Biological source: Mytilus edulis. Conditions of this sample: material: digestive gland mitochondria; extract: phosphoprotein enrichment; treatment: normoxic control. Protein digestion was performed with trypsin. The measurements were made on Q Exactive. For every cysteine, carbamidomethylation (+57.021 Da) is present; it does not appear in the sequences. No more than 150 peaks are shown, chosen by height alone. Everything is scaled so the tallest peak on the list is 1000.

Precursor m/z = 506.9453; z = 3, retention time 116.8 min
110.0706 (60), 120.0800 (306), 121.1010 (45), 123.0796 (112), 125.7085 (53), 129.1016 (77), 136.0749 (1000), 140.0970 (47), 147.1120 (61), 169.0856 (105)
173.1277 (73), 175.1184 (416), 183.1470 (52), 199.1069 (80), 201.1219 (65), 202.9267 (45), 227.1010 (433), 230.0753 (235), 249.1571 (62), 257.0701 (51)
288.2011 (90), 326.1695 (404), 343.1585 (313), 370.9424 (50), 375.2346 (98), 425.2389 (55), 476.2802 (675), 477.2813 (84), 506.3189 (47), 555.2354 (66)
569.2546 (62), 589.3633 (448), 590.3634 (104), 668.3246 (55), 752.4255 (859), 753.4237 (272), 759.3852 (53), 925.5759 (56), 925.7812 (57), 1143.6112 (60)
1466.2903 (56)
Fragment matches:
136.0749	imm. Y
173.1277	internal-SI-CO
175.1184	y1
199.1069	internal-PE-CO
201.1219	internal-SI
227.1010	internal-PE
230.0753	b2
288.2011	y2
326.1695	internal-DLP
343.1585	b3
375.2346	y3
425.2389	internal-PEVV
476.2802	y4
477.2813	y4 isotope
569.2546	b5
589.3633	y5
590.3634	y5 isotope
668.3246	b6
752.4255	y6
753.4237	y6 isotope
Plausible peptides:
  NDLPEVVYLTSIR | 99%
Elemental formula: C68H111N17O22 | Calculated monoisotopic mass: 1517.8090 Da | Intensity explained: 79% | Cleavages seen: 10 of 12 | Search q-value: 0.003 | Observed mass: 1517.814 Da